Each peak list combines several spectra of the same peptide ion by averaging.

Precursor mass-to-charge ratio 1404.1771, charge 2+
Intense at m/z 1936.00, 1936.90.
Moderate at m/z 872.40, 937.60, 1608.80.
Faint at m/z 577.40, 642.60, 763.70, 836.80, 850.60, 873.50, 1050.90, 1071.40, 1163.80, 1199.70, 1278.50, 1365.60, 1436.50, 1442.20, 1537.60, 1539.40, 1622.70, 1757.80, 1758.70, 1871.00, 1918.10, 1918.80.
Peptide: IDSSELQVPTEATASDILSGSEFDPAK (90%)
Modified residues: none | Theoretical neutral mass: 2806.3396 Da | Share of listed intensity explained: 83% | Source protein: Mitochondrial import inner membrane translocase subunit tim23 (tim23, Q9USM7) | Position in protein: 17-43 | Taxon: Schizosaccharomyces pombe
Fragment matches:
577.40,y5
850.60,y8
872.40,b8
873.50,b8+i
937.60,y9
1163.80,y11
1199.70,b11
1278.50,y12
1365.60,y13
1608.80,y16
1757.80,b17
1758.70,b17+i
1871.00,b18
1918.10,y19-H2O
1936.00,y19
1936.90,y19+i

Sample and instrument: The sample material stems from Schizosaccharomyces pombe. Tandem mass spectra were obtained by CID. Fragment m/z values are accurate only to about 0.5.